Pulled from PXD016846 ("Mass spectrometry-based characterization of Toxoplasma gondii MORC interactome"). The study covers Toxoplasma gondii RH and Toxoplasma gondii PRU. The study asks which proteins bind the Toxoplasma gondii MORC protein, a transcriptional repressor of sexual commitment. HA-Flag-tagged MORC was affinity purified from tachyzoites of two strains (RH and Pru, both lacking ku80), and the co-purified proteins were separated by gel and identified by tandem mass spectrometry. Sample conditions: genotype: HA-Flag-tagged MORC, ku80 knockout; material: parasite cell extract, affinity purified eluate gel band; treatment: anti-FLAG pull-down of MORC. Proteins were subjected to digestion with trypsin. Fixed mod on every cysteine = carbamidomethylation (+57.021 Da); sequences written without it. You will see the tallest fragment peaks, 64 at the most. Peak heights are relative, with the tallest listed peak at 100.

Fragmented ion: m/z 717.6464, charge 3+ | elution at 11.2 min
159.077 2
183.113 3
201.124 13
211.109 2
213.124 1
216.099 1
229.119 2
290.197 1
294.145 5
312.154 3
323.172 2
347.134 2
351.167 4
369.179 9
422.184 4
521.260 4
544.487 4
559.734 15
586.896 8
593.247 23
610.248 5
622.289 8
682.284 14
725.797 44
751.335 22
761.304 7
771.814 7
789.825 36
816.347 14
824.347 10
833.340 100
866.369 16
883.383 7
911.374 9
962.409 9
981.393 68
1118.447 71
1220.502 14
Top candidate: EVTGVSGASGSTHDDETVSCR
Match confidence: almost certain, 99%
Explained intensity: 82%
Bonds covered: 15 of 20
Precursor neutral mass: 2149.917 Da
Fragment matches: 159.077 is int TG, 201.124 is a(2), 211.109 is b(2)-H2O, 216.099 is int SGA, 229.119 is b(2), 312.154 is b(3)-H2O, 369.179 is b(4)-H2O, 422.184 is y(3), 521.260 is y(4), 559.734 is y(9)++, 610.248 is y(10)++, 622.289 is y(5), 682.284 is y(12)++, 725.797 is y(13)++, 751.335 is y(6), 761.304 is y(14)++, 789.825 is y(15)++, 824.347 is y(16)-H2O++, 833.340 is y(16)++, 866.369 is y(7), 911.374 is y(18)++, 981.393 is y(8), 1118.447 is y(9)